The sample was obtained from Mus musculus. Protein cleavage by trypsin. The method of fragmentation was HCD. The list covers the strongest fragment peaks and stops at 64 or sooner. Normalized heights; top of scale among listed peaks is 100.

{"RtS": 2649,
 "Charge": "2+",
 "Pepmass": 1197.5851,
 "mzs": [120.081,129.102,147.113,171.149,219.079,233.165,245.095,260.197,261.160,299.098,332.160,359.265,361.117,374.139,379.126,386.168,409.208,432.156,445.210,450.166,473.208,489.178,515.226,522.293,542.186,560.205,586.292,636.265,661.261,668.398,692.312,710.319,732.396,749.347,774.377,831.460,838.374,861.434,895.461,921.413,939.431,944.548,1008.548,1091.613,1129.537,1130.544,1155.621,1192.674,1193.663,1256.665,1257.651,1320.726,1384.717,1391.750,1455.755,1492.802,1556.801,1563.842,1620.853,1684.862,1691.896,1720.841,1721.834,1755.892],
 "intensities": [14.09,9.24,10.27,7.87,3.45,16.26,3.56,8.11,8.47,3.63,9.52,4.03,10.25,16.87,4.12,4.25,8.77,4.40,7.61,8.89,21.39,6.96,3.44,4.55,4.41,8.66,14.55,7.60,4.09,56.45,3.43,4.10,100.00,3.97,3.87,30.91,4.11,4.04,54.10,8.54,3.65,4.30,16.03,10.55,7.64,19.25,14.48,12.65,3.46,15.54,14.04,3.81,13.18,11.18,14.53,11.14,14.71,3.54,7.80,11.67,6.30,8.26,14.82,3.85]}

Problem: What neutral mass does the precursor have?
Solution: 2393.156 Da, obtained as 2 × (m/z − 1.00728).

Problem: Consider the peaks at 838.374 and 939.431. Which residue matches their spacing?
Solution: With a residue mass of 101.048, threonine (T) matches the gap of 101.057.

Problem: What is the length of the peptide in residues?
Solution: Peptide length = 22 residues.

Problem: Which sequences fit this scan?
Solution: FISGSM(ox)AGATAQTFIYPM(ox)EVLK
ID confidence: 99%
Other contenders: none close

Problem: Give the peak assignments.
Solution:
120.08 imm(F)
129.10 y1-H2O
147.11 y1
219.08 internal M(ox)A
233.17 a2
245.10 internal PM(ox)
260.20 y2
261.16 b2
359.27 y3
374.14 internal PM(ox)E
379.13 internal SGSM(ox)
473.21 internal PM(ox)EV
586.29 internal PM(ox)EVL
668.40 y6-CH4SO
692.31 b7-H2O
710.32 b7
732.40 y6
774.38 b9-CH4SO
831.46 y7-CH4SO
838.37 b9
895.46 y7
921.41 b10-H2O
939.43 b10
944.55 y8-CH4SO
1008.55 y8
1091.61 y9-CH4SO
1155.62 y9
1256.67 y10
1320.73 y11-CH4SO
1384.72 y11
1391.75 y12-CH4SO
1455.76 y12
1492.80 y13-CH4SO
1556.80 y13
1563.84 y14-CH4SO
1620.85 y15-CH4SO
1684.86 y15
1691.90 y16-CH4SO
1755.89 y16